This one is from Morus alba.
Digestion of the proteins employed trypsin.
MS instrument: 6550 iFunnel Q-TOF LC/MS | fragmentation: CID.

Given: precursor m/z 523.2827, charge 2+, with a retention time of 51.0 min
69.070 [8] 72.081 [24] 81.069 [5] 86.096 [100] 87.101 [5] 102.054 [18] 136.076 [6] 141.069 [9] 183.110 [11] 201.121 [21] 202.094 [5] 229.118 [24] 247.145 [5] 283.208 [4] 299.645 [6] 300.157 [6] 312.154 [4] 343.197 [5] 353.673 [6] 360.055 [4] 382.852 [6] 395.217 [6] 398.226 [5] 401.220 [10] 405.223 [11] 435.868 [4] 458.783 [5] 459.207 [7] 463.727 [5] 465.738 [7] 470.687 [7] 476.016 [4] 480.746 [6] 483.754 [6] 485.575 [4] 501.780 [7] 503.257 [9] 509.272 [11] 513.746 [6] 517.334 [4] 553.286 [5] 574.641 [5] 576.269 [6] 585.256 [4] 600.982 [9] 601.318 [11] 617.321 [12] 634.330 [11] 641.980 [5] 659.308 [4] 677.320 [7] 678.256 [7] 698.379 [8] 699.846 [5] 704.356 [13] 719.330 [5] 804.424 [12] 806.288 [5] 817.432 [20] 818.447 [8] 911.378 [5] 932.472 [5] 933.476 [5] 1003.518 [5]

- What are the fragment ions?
  y_5 (617.321), y_6 (704.356), y_7 (817.432), y_8 (932.472), b_2 (229.118), y_5-H2O 2+ (300.157), a_2 (201.121), int(ISEE) (459.207), imm L/I (86.096), imm E (102.054), imm L/I isotope (87.101), y_8 isotope (933.476)

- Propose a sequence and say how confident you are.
  IDISEELAR (almost certain, 99%)

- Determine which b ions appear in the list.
  b2.

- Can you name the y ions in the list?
  y5, y6, y7 and y8.